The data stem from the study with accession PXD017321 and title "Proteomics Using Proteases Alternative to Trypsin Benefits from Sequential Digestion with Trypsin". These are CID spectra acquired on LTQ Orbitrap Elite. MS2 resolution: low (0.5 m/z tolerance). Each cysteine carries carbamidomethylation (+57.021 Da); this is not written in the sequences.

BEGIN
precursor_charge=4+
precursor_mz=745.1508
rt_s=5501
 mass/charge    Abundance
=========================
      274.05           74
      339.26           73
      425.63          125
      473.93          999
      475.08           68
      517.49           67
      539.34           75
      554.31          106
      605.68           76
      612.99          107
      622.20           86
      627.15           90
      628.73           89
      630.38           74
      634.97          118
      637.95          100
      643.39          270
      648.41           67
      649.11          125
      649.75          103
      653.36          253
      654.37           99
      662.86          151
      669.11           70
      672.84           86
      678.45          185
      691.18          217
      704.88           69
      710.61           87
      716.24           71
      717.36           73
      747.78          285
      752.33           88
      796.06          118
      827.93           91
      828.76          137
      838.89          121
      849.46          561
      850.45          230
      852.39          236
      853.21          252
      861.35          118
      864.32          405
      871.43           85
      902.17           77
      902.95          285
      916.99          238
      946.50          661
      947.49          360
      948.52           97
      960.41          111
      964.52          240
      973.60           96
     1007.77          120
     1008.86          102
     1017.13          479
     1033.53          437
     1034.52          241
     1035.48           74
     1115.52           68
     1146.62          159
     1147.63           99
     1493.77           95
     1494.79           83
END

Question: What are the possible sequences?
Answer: ICLKDLQEDHAGIPLKISPPVVSYRE 99%

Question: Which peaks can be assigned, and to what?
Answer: y4 = 554.31, y5 = 653.36, y6 = 752.33, y7 = 849.46, y8 = 946.50, y8^2 = 473.93, y9 = 1033.53, y9^2 = 517.49, y10 = 1146.62, y11^2 = 637.95, y15^2 = 827.93, y24^3 = 902.17, b2 = 274.05, b5 = 630.38, b7 = 871.43, b9 = 1115.52, b10^2 = 627.15, b12^2 = 691.18, b13 = 1493.77, b13^2 = 747.78, b14^2 = 796.06, b15^2 = 852.39, b17^3 = 649.11, b19^3 = 710.61, b18-H2O^2 = 1007.77, b17-NH3^2 or b17-H2O^2 = 964.52, y5 isotope = 654.37, y7 isotope = 850.45, y8 isotope = 947.49, y9 isotope = 1034.52, y10 isotope = 1147.63, b13 isotope = 1494.79

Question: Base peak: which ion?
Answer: The ion at m/z 473.93 is y8^2, corresponding to the last 8 residues (PPVVSYRE), charge 2+.

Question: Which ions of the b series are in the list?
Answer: b2, b5, b7, b9, b10, b12, b13, b14, b15, b17 and b19.

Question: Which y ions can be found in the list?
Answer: y4, y5, y6, y7, y8, y9, y10, y11, y15 and y24.